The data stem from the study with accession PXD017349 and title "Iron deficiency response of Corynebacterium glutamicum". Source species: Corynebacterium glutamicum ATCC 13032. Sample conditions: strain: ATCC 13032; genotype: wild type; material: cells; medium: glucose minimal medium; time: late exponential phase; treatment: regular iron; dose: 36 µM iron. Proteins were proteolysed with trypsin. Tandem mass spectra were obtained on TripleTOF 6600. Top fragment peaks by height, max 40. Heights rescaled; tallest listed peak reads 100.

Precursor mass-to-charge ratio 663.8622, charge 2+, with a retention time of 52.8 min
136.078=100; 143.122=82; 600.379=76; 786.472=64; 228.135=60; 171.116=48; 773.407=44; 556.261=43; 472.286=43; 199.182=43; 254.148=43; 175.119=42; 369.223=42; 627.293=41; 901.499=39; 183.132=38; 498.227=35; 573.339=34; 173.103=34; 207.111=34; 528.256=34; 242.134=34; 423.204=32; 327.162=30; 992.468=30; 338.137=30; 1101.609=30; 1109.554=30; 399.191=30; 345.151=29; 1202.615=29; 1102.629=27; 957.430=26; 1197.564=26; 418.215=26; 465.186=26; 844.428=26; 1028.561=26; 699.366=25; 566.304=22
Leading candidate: GAVALAAFAHEAAK (highly likely)
Precursor error: +0.5 ppm; Taxon: Corynebacterium glutamicum; Residues the ladder does not order: G1-V3, L5-A6, F8-A12, A13-K14
Fragment ions: 773.407 = y7, 844.428 = y8, 1028.561 = y10, 228.135 = b3, 1109.554 = b12